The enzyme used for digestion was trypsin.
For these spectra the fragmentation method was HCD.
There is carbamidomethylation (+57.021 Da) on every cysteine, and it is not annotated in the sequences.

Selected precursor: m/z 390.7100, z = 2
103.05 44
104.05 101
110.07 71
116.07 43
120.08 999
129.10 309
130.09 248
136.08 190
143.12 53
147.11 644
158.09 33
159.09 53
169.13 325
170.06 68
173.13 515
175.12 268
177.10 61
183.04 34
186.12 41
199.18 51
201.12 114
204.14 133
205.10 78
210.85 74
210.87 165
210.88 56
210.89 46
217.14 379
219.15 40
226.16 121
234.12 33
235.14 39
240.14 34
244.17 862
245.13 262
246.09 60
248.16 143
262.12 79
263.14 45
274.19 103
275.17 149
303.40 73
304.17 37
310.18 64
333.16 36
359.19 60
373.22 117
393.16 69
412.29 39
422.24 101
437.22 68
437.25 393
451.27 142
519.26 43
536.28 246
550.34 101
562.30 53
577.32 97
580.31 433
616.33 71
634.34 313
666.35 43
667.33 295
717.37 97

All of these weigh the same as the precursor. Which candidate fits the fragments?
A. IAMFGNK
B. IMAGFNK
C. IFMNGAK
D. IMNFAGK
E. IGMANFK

Choice D, IMNFAGK. Per candidate, the matched b and y ions number 2 for A, 4 for B, 3 for C, 7 for D and 3 for E.

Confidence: 99%
Peak identities:
104.05	Imm-M
120.08	Imm-F
129.10	y1-H2O
130.09	y1-NH3
147.11	y1
186.12	y2-H2O
204.14	y2
217.14	a2
245.13	b2
275.17	y3
333.16	internal-NFA
393.16	internal-MNF
422.24	y4
519.26	y5-NH3
536.28	y5
667.33	y6